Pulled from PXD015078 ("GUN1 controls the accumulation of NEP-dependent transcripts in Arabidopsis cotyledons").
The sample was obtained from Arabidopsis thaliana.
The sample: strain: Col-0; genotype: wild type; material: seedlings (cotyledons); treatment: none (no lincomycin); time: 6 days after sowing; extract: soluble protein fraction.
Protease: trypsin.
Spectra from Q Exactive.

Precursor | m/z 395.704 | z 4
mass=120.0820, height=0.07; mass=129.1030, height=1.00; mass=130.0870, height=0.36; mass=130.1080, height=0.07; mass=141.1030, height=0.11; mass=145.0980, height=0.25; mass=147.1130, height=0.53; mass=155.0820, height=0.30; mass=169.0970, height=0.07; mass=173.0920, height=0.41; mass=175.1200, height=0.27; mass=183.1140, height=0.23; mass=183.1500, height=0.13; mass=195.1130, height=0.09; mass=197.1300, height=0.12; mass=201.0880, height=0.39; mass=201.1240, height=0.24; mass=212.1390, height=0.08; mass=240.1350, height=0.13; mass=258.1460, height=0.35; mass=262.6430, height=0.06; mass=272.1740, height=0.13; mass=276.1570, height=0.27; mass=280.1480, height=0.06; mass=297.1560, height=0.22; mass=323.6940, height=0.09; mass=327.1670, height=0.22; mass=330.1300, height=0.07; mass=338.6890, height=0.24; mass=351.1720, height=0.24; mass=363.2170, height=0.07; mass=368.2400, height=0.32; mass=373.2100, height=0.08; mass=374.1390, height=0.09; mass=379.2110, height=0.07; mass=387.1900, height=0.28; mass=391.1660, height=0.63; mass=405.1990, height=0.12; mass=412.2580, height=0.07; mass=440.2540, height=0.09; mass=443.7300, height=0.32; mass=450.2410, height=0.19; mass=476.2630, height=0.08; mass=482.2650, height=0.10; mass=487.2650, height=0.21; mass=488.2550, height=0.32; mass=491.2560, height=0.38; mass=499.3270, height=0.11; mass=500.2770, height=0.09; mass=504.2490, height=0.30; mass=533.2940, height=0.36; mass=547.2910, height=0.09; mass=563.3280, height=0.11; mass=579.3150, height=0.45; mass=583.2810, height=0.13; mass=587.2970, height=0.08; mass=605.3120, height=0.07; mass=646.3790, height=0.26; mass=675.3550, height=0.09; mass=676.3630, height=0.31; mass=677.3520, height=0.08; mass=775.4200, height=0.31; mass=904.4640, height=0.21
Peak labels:
y1+ 147.11
y2+ 276.16
y3+ 405.20
y4+ 533.29
y5+ 646.38
y5++ 323.69
y6+ 775.42
y7+ 904.46
y8++ 488.26
b3+ 391.17
b4+ 504.25
y1-H2O+ 129.10
y1-NH3+ 130.09
y2-H2O+ 258.15
y3-H2O+ 387.19
y6-H2O++ 379.21
y7-H2O++ 443.73
b2-CH4SO+ 212.14
b3-CH4SO+ 327.17
b3-NH3+ 374.14
b4-CH4SO+ 440.25
int(AEE) 330.13
y1-H2O+ isotope 130.11
Sequence: KM(ox)DLTAEELKEEK, 99%
Modified residues: oxidation on M2 | Formula: C66H114N16O26S | Share of listed intensity explained: 48% | Backbone bonds with an ion: 10 of 12 | Precursor neutral mass: 1578.787 Da